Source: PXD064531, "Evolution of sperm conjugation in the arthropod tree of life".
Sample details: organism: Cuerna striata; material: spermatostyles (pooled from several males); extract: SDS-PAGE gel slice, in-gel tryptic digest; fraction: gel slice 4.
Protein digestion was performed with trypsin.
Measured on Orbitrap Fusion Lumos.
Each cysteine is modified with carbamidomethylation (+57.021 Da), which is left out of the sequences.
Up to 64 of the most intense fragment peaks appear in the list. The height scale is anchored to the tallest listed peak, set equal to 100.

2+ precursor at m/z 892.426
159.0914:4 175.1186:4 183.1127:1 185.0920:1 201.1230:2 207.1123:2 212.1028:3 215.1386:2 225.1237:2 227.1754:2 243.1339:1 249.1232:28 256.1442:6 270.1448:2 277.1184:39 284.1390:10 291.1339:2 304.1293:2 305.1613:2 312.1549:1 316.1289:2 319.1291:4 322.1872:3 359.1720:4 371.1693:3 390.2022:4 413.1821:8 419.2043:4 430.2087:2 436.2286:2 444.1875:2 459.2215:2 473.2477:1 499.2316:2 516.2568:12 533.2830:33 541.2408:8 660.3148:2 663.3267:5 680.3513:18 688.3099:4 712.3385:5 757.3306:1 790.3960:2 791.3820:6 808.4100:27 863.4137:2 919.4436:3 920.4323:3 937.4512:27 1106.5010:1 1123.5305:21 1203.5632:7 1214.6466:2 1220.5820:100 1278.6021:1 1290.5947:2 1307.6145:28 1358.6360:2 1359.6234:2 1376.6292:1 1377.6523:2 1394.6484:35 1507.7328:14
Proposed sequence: FELSSPWEQFPNFR - 0.99
Elemental formula: C85H114N20O23 | Matched intensity: 92% | Bonds covered: 12 of 13 | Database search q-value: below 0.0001 | Protein match: NADH dehydrogenase [ubiquinone] iron-sulfur protein 3, mitochondrial (g.18776, A0A1B6ERE2) | Residues: 237-250 | Measured neutral mass: 1782.837 Da | Order not shown by the fragments: F1-E2
Peaks accounted for:
mz,ion
175.1186,y1
322.1872,y2
436.2286,y3
533.2830,y4
680.3513,y5
808.4100,y6
937.4512,y7
1123.5305,y8
1220.5820,y9
1307.6145,y10
1394.6484,y11
1507.7328,y12
277.1184,b2
390.2022,b3
305.1613,y2-NH3
419.2043,y3-NH3
516.2568,y4-NH3
663.3267,y5-NH3
791.3820,y6-NH3
919.4436,y7-H2O
920.4323,y7-NH3
1106.5010,y8-NH3
1203.5632,y9-NH3
1290.5947,y10-NH3
1376.6292,y11-H2O
459.2215,b4-H2O
249.1232,a2
183.1127,internal-LS-H2O
185.0920,internal-SP
201.1230,internal-LS
212.1028,internal-PN
215.1386,internal-EL-CO
225.1237,internal-EL-H2O
243.1339,internal-EL
256.1442,internal-PW-CO
284.1390,internal-PW
316.1289,internal-WE
359.1720,internal-FPN
371.1693,internal-SPW
413.1821,internal-PWE
444.1875,internal-WEQ
541.2408,internal-PWEQ
688.3099,internal-PWEQF
159.0914,immonium W